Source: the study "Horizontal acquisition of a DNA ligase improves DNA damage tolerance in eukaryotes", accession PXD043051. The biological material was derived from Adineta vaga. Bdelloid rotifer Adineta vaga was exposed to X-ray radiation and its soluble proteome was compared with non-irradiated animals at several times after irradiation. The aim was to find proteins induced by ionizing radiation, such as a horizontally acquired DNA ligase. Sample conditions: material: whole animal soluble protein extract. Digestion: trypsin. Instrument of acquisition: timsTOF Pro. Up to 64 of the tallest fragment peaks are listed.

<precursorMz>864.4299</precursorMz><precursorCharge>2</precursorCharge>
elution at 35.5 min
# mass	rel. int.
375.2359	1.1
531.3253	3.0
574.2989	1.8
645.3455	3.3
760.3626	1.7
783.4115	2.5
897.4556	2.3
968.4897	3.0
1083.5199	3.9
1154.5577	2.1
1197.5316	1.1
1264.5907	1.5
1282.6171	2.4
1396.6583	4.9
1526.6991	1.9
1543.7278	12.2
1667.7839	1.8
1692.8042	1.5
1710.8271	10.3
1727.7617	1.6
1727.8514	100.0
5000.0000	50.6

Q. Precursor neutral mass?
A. Computed: 1726.845 Da. Method: (m/z − 1.00728) × 2.

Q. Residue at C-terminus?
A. Arginine, symbol R.

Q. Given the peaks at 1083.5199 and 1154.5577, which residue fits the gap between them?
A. Spacing 71.0378 -> alanine (A), residue mass 71.0371.

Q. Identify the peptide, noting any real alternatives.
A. AIFNQADANHDGVISR 0.99

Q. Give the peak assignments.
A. parent (1727.8514), y14 (1543.7278), y13 (1396.6583), y10 (1083.5199), y5 (531.3253), y9 (968.4897), y7 (783.4115), y12 (1282.6171), y8 (897.4556), y11 (1154.5577), y14-NH3 (1526.6991), b5 (574.2989), b7 (760.3626), b11 (1197.5316), y3 (375.2359)

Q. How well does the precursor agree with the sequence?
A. The calculated m/z is 864.4266, so the error is +3.8 ppm.

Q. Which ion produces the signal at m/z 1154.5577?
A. The peak at m/z 1154.5577 belongs to y11, i.e. the last 11 residues (ADANHDGVISR), charge 1+.

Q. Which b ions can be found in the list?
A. b5, b7 and b11.